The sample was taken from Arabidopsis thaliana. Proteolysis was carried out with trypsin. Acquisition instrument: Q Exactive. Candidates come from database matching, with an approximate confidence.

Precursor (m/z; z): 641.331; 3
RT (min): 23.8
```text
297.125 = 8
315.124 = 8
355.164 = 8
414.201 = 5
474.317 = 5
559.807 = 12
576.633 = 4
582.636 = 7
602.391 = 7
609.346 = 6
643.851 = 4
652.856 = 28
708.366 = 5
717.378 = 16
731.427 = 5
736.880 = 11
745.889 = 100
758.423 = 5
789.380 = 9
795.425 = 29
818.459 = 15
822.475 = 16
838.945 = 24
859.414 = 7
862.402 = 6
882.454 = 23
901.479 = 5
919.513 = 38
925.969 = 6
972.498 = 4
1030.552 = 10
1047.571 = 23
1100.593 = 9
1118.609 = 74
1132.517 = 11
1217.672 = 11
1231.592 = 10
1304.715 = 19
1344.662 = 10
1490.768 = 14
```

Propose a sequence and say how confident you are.
  ASSSVGESVAQTSEKDVLK [secure, 99%]

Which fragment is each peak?
745.889 (y14^2+); 1118.609 (y10); 919.513 (y8); 795.425 (y15^2+); 652.856 (y12^2+); 838.945 (y16^2+); 1047.571 (y9); 882.454 (y17^2+); 1304.715 (y12); 717.378 (y13^2+); 818.459 (y7); 1490.768 (y14); 559.807 (y10^2+); 736.880 (y14-H2O^2+); 1217.672 (y11); 1030.552 (y9-NH3); 1100.593 (y10-H2O); 602.391 (y5); 925.969 (y18^2+); 609.346 (y11^2+); 708.366 (y13-H2O^2+); 414.201 (b5-H2O); 731.427 (y6); 643.851 (y12-H2O^2+)

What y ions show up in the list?
y5, y6, y7, y8, y9, y10, y11, y12, y13, y14, y15, y16, y17 and y18.

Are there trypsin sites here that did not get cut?
1, on the C-terminal side of K15.